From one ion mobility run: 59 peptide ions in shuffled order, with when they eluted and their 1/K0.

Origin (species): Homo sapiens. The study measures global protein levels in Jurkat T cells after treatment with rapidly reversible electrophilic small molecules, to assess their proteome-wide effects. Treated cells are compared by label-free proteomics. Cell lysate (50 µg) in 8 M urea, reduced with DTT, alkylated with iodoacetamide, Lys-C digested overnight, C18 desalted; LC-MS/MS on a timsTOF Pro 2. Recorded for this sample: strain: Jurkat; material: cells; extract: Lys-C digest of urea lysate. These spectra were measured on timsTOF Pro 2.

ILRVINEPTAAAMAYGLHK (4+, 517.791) RT 32.8 min; 1/K0 = 0.818
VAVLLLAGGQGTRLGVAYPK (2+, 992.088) RT 37.7 min; 1/K0 = 1.269
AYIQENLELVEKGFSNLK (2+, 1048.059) RT 41.9 min; 1/K0 = 1.265
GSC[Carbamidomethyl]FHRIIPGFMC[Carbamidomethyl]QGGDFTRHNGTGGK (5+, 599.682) RT 28.8 min; 1/K0 = 0.865
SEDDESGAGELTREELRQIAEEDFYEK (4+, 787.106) RT 37.9 min; 1/K0 = 0.954
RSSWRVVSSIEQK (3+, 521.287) RT 23.1 min; 1/K0 = 0.817
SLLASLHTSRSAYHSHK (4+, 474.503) RT 19.7 min; 1/K0 = 0.781
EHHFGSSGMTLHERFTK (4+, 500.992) RT 20.9 min; 1/K0 = 0.806
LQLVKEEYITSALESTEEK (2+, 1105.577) RT 37.1 min; 1/K0 = 1.239
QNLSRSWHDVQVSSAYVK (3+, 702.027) RT 27.2 min; 1/K0 = 0.901
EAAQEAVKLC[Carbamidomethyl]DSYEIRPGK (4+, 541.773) RT 26.7 min; 1/K0 = 0.827
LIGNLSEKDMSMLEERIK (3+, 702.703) RT 35.3 min; 1/K0 = 0.958
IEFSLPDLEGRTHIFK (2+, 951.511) RT 39.3 min; 1/K0 = 1.125
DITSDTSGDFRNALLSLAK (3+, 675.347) RT 43.5 min; 1/K0 = 0.894
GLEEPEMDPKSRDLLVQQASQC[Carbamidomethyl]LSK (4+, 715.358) RT 33.4 min; 1/K0 = 0.934
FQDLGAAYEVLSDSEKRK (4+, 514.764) RT 33.6 min; 1/K0 = 0.775
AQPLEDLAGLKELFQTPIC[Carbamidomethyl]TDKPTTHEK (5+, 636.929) RT 42.0 min; 1/K0 = 0.843
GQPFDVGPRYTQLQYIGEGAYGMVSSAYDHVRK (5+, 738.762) RT 43.0 min; 1/K0 = 0.929
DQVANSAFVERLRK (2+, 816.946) RT 25.8 min; 1/K0 = 1.050
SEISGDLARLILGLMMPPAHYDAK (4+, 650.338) RT 55.0 min; 1/K0 = 0.884
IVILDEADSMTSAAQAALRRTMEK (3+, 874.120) RT 44.9 min; 1/K0 = 0.993
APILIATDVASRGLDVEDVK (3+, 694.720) RT 38.1 min; 1/K0 = 0.924
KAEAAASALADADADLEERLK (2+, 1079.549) RT 33.9 min; 1/K0 = 1.260
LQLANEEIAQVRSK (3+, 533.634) RT 27.2 min; 1/K0 = 0.831
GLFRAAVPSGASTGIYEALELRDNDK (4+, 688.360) RT 38.0 min; 1/K0 = 0.988
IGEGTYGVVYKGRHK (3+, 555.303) RT 18.8 min; 1/K0 = 0.820
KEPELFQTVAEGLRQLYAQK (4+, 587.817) RT 45.4 min; 1/K0 = 0.815
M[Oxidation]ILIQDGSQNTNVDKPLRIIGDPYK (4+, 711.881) RT 33.7 min; 1/K0 = 0.942
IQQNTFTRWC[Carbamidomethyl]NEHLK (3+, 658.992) RT 26.9 min; 1/K0 = 0.886
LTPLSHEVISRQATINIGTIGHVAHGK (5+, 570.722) RT 30.5 min; 1/K0 = 0.821
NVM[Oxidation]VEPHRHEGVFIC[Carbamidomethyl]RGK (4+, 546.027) RT 18.5 min; 1/K0 = 0.812
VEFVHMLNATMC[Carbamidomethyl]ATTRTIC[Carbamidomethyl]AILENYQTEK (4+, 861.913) RT 56.5 min; 1/K0 = 0.914
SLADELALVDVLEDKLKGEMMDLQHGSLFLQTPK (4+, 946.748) RT 56.6 min; 1/K0 = 1.116
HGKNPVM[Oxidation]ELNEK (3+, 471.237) RT 16.1 min; 1/K0 = 0.779
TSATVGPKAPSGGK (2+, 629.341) RT 14.1 min; 1/K0 = 0.900
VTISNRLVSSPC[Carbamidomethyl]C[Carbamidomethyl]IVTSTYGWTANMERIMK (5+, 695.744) RT 33.9 min; 1/K0 = 0.907
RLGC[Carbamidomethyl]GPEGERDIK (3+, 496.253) RT 16.0 min; 1/K0 = 0.779
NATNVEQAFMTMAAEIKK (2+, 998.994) RT 43.9 min; 1/K0 = 1.205
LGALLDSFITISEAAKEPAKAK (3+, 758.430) RT 42.0 min; 1/K0 = 1.030
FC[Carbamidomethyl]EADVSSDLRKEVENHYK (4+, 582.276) RT 30.2 min; 1/K0 = 0.854
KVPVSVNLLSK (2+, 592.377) RT 28.6 min; 1/K0 = 0.901
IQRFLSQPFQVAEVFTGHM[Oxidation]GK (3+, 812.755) RT 39.3 min; 1/K0 = 1.046
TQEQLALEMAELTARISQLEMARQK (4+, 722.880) RT 47.0 min; 1/K0 = 0.936
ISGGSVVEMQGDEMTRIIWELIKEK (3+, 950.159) RT 51.7 min; 1/K0 = 1.143
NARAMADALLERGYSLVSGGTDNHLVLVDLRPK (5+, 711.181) RT 44.5 min; 1/K0 = 0.939
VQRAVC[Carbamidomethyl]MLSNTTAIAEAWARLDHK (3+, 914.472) RT 39.9 min; 1/K0 = 1.108
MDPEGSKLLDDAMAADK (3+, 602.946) RT 33.0 min; 1/K0 = 0.792
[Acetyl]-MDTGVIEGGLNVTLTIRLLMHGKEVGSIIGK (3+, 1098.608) RT 52.7 min; 1/K0 = 1.208
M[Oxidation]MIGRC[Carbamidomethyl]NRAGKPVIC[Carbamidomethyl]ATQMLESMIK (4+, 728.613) RT 37.7 min; 1/K0 = 0.948
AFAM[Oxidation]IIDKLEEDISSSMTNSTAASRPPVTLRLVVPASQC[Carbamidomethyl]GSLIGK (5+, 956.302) RT 50.6 min; 1/K0 = 1.114
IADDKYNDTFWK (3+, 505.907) RT 29.0 min; 1/K0 = 0.782
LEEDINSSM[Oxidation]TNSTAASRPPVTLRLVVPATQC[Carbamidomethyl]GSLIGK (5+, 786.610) RT 34.1 min; 1/K0 = 1.014
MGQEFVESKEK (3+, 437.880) RT 19.3 min; 1/K0 = 0.732
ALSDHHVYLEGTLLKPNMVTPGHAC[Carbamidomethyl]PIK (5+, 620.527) RT 31.2 min; 1/K0 = 0.933
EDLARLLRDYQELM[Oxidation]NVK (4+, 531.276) RT 40.3 min; 1/K0 = 0.783
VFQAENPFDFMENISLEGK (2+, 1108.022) RT 50.3 min; 1/K0 = 1.210
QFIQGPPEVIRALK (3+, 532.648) RT 35.1 min; 1/K0 = 0.841
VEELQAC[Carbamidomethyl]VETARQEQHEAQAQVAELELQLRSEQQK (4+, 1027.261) RT 39.2 min; 1/K0 = 1.147
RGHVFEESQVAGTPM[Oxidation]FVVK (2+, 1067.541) RT 28.4 min; 1/K0 = 1.204